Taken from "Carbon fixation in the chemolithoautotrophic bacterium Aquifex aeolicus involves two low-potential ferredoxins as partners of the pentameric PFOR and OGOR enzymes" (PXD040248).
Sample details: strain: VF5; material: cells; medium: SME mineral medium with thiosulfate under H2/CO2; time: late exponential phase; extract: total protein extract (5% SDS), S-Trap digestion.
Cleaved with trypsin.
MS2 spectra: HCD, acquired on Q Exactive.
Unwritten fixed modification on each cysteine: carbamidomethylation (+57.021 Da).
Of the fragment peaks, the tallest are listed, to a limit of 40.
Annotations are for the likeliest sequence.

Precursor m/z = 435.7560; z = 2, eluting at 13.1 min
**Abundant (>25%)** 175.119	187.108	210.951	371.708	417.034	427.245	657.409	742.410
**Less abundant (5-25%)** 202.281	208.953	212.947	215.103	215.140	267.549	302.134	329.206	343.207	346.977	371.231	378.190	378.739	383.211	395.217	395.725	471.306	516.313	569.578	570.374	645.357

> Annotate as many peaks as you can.
y1 +R at 175.119; y4 +EIV at 516.313; y5 +E at 645.357; y6 +P at 742.410; y6^2+ at 371.708; precursor-17^2+ at 427.245

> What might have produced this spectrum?
KPEEIVR
Probability correct: 0.98
Likely also present: DVSVKPAR [z=2] - b2 at 215.103; b3 at 302.134; y3 at 343.207; y4 at 471.306; y5 at 570.374; y6 at 657.409